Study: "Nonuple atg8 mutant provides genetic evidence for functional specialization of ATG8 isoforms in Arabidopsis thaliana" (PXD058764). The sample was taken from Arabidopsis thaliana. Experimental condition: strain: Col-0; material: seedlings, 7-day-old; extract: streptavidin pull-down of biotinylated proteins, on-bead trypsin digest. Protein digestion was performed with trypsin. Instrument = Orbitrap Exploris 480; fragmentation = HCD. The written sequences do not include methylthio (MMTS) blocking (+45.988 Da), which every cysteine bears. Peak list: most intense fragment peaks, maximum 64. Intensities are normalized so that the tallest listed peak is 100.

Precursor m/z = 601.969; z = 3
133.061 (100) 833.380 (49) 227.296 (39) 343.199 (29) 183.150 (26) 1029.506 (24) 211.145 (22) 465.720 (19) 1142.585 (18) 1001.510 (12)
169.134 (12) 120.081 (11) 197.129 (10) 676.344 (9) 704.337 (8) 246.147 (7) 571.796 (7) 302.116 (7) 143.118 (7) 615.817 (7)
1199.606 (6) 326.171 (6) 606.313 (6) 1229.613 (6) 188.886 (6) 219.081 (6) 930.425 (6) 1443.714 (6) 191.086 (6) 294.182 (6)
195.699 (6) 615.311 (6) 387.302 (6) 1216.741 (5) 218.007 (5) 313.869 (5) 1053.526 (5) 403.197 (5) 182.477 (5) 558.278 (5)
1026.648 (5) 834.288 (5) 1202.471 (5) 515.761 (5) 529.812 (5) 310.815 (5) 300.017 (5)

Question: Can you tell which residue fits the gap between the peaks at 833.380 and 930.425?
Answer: The match is proline (P): gap 97.045, residue mass 97.053.

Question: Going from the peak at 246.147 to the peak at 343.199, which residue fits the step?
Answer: Gap 97.052: proline (P), residue mass 97.053.

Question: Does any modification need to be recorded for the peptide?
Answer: No, none.

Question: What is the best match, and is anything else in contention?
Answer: {"GIDRDFEPVLSMTPLN": "99%"}

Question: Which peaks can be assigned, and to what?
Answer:
F immonium 120.081
y1+ 133.061
a2+ 143.118
internal-PV-CO 169.134
internal-PL-CO 183.150
internal-SM-CO 191.086
internal-PV 197.129
internal-PL 211.145
internal-SM 219.081
y2+ 246.147
y3-NH3+ 326.171
y3+ 343.199
b8++ 465.720
b10++ 571.796
b11-H2O++ 606.313
b11++ 615.311
b11++ isotope 615.817
a6+ 676.344
b6+ 704.337
b7+ 833.380
b8+ 930.425
a9+ 1001.510
b9+ 1029.506
b10+ 1142.585
b11+ 1229.613

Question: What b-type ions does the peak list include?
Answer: b6, b7, b8, b9, b10 and b11.

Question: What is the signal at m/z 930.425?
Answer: mz=930.425; ion=b8+; description=the first 8 residues (GIDRDFEP), charge 1+

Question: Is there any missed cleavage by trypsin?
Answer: Number missed: 1, directly after R4.